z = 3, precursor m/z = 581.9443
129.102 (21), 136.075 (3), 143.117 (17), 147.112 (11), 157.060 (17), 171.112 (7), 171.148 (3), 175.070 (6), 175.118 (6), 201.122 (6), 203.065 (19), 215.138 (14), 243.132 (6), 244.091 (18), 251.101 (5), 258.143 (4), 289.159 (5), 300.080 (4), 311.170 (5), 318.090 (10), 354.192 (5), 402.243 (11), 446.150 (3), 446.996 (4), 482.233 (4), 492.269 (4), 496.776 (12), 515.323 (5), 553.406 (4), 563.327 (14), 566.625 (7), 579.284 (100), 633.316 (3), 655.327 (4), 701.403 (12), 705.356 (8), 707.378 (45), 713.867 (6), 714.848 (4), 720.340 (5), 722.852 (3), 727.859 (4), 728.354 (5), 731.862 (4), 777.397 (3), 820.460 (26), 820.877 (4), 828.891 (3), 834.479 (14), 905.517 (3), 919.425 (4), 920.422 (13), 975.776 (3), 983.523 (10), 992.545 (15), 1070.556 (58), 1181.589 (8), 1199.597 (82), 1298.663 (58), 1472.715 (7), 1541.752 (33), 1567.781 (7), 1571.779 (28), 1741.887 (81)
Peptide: SDDQVESYIKPSYGR
How sure: 99%
Modifications: none
Molecular formula: C75H114N20O28
Bonds covered: 12 of 14
Source protein: Uncharacterized protein At5g39570 (At5g39570, Q9FKA5)
Taxon: Arabidopsis thaliana
Fragment assignments:
129.102 21 unknown
136.075 3 imm Y
143.117 17 unknown
147.112 11 unknown
157.060 17 unknown
171.112 7 unknown
171.148 3 unknown
175.070 6 a2
175.118 6 y1
201.122 6 unknown
203.065 19 b2
215.138 14 unknown
243.132 6 unknown
244.091 18 DQ internal
251.101 5 SY internal
258.143 4 unknown
289.159 5 unknown
300.080 4 b3-H2O
311.170 5 unknown
318.090 10 b3
354.192 5 y6^2
402.243 11 unknown
446.150 3 b4
446.996 4 unknown
482.233 4 y4
492.269 4 y8^2
496.776 12 unknown
515.323 5 unknown
553.406 4 unknown
563.327 14 unknown
566.625 7 unknown
579.284 100 y5
633.316 3 unknown
655.327 4 unknown
701.403 12 unknown
705.356 8 y12-NH3^2
707.378 45 y6
713.867 6 y12^2
714.848 4 unknown
720.340 5 unknown
722.852 3 unknown
727.859 4 unknown
728.354 5 unknown
731.862 4 unknown
777.397 3 unknown
820.460 26 y7
820.877 4 unknown
828.891 3 y14^2
834.479 14 unknown
905.517 3 unknown
919.425 4 unknown
920.422 13 unknown
975.776 3 unknown
983.523 10 y8
992.545 15 unknown
1070.556 58 y9
1181.589 8 y10-H2O
1199.597 82 y10
1298.663 58 y11
1472.715 7 unknown
1541.752 33 y13
1567.781 7 unknown
1571.779 28 unknown
1741.887 81 unknown

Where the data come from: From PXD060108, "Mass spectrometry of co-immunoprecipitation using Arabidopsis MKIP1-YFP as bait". The sample comes from Arabidopsis thaliana. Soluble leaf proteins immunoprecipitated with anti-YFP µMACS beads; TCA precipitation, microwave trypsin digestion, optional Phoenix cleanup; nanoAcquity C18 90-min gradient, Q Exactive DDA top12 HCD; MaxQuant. Conditions of this sample: strain: Col-0; extract: anti-YFP co-immunoprecipitate. The digesting enzyme was trypsin. The experiment used Q Exactive as its mass spectrometer. The software merged each recognised isotope cluster into one peak at charge 1.